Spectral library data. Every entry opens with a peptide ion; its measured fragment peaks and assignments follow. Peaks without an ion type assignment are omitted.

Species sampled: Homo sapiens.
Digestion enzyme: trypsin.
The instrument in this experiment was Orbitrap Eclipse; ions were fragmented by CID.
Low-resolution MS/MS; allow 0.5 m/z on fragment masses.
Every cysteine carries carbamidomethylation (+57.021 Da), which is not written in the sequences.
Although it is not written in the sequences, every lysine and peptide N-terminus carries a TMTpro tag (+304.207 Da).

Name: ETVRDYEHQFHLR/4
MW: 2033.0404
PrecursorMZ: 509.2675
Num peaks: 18
175.3 32 y1
288.3 71 y2
419.3 163 y6²⁺
425.4 266 y3
434.3 98 b1
445.7 309 b8³⁺
453.4 155 b5²⁺
488.4 577 b9³⁺
565.4 98 y8²⁺
572.5 577 y4
573.6 107 y4 isotope
599.4 799 b7²⁺
620.8 105 b12³⁺
622.9 30 y9²⁺
667.9 999 b8²⁺
700.6 278 y5
732.0 66 b9²⁺
805.5 73 b10²⁺
Est. probability: 0.99

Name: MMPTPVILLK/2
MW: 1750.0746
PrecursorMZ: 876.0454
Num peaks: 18
408.4 153 a1
436.3 531 b1
451.5 657 y1
564.4 550 y2
567.3 573 b2
636.4 128 a3
677.5 458 y3
765.5 631 b4
790.7 204 y4
961.7 195 b6
986.9 464 y6
1074.8 301 b7
1088.0 122 y7
1185.0 999 y8
1185.8 197 y8 isotope
1187.8 416 b8
1301.0 187 b9
1316.1 281 y9
Est. probability: 0.99